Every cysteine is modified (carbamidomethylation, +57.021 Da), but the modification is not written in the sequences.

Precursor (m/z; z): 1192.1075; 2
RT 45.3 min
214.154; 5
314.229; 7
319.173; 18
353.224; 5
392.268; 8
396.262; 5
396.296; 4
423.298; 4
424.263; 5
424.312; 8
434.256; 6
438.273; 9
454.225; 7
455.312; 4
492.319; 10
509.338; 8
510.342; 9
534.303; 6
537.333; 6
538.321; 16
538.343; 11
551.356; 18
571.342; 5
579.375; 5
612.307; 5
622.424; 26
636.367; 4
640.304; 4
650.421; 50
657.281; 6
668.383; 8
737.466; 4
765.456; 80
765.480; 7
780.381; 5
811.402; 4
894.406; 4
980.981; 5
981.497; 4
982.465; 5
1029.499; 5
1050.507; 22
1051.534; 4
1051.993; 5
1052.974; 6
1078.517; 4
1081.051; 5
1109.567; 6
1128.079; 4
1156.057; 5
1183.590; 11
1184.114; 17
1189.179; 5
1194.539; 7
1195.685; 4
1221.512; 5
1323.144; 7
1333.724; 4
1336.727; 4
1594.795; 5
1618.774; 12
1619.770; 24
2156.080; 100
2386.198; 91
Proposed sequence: AGVPVILDPQDDLPGSFETLGSR
Est. probability: 90%
Modified residues: none
Formula: C105H167N27O36
Error: -2.6 ppm
Matched intensity: 47%
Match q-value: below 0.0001
Protein: Imidazolonepropionase related amidohydrolase (CCNA_02051, A0A0H3C8U8)
Residues whose order the peaks leave open: A1-G2, P4-V5, P9-L13, P14-L20, G21-R23
Peak assignments:
mz,ion
319.173,y3
396.262,a5
423.298,internal PVIL
424.263,b5
537.333,b6
538.321,internal PVILD
622.424,a7
650.421,b7
765.456,b8
1050.507,y10
1128.079,y21²⁺
1183.590,prec-NH3²⁺
1333.724,b13
1618.774,y15
2156.080,y20

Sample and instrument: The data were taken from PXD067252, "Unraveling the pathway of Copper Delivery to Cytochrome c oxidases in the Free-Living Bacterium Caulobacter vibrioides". This sample is of Caulobacter vibrioides NA1000 origin. Digestion: trypsin. Source instrument: timsTOF Pro.